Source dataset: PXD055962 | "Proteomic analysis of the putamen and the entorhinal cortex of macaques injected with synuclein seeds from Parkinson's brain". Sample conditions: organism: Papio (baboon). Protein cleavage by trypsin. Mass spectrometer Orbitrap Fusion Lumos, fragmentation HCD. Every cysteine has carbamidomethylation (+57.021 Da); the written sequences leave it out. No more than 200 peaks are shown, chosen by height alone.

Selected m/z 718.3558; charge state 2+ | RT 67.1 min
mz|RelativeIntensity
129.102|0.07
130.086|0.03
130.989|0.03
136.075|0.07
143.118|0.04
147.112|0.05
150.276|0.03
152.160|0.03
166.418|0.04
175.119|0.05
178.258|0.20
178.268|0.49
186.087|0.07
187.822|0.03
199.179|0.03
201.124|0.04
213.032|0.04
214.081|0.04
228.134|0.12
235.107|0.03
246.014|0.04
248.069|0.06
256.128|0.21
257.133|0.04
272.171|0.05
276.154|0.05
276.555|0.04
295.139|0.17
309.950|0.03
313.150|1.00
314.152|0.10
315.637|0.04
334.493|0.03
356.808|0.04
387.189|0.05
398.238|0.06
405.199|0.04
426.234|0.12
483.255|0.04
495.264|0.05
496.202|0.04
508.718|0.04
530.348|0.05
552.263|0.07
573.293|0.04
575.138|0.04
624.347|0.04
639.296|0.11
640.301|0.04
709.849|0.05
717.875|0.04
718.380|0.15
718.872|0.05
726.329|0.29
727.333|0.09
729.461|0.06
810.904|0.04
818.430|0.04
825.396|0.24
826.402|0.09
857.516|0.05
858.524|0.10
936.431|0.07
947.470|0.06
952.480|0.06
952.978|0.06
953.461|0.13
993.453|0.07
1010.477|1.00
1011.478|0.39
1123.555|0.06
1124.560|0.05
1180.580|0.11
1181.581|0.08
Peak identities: [(147.112, "y1 +K"), (276.154, "y2 +E"), (405.199, "y3 +E"), (552.263, "y4 +F"), (639.296, "y5 +S"), (726.329, "y6 +S"), (825.396, "y7 +V"), (953.461, "y8 +Q"), (1010.477, "y9 +G"), (1123.555, "y10 +I"), (1180.580, "y11 +G"), (256.128, "b2 +(+27.99)-NL"), (313.150, "b3 +G"), (426.234, "b4 +I"), (483.255, "b5 +G"), (129.102, "y1-H2O"), (130.086, "y1-NH3"), (387.189, "y3-H2O"), (936.431, "y8-NH3"), (993.453, "y9-NH3"), (295.139, "b3-H2O"), (228.134, "a2"), (398.238, "a4"), (186.087, "int GQ"), (235.107, "int SF"), (257.133, "b2 isotope"), (314.152, "b3 isotope"), (640.301, "y5 isotope"), (727.333, "y6 isotope"), (826.402, "y7 isotope"), (1011.478, "y9 isotope"), (1124.560, "y10 isotope"), (1181.581, "y11 isotope")]
Candidate: (+27.99)-NLGIGQVSSFEEK
Assignment confidence: 90%
Other contenders: none in contention
Calculated mass: 1434.6991 Da
Share of listed intensity explained: 67%
Source protein: Malate dehydrogenase (MDH2, A0A096NA99)
Location: 302-314
Observed mass: 1434.697 Da